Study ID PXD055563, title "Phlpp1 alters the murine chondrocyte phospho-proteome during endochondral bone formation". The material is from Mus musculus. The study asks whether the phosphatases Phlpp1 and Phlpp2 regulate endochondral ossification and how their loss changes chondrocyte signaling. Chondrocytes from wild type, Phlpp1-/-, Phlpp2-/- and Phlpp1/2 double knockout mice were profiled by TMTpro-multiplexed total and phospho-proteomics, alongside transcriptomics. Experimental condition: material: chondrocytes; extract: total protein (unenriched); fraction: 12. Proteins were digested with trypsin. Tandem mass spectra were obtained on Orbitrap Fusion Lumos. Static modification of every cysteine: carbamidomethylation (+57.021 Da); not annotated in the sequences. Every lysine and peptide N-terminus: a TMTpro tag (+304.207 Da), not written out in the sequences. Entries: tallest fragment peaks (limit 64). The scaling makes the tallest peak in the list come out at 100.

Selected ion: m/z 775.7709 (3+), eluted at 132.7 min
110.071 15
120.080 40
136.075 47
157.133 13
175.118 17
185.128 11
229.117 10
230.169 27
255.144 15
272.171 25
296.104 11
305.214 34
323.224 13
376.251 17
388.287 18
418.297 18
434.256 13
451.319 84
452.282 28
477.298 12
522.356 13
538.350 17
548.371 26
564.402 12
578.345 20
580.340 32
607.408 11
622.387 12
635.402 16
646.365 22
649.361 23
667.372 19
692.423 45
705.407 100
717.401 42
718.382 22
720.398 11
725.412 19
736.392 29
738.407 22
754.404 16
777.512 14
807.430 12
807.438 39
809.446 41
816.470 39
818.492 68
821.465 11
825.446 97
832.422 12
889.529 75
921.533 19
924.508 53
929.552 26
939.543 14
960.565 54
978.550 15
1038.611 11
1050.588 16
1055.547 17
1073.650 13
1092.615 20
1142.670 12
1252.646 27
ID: ALSELAALCYLVAFQVPR (firm, 99%)
Mods: only the fixed ones | Molecular formula: C101[13C]7H174N24[15N]2O28S | Calculated mass: 2324.2887 Da | Precursor error: +0.9 ppm | Explained intensity: 44% | Backbone bonds with an ion: 13 of 17 | Organism: Mus musculus | Measured neutral mass: 2324.291 Da | Stretches of unproven order: L2-E4, F14-V16
Ion assignments: 120.080 is imm F, 136.075 is imm Y, 157.133 is internal LA-28, 175.118 is y1, 185.128 is internal LA, 255.144 is y2-17, 272.171 is y2, 305.214 is whole tag, 376.251 is b1, 548.371 is a3, 646.365 is y5, 705.407 is b4, 717.401 is y6, 754.404 is y13(2+), 816.470 is y7, 818.492 is b5, 889.529 is b6, 929.552 is y8, 960.565 is b7, 1073.650 is b8, 1092.615 is y9, 1252.646 is y10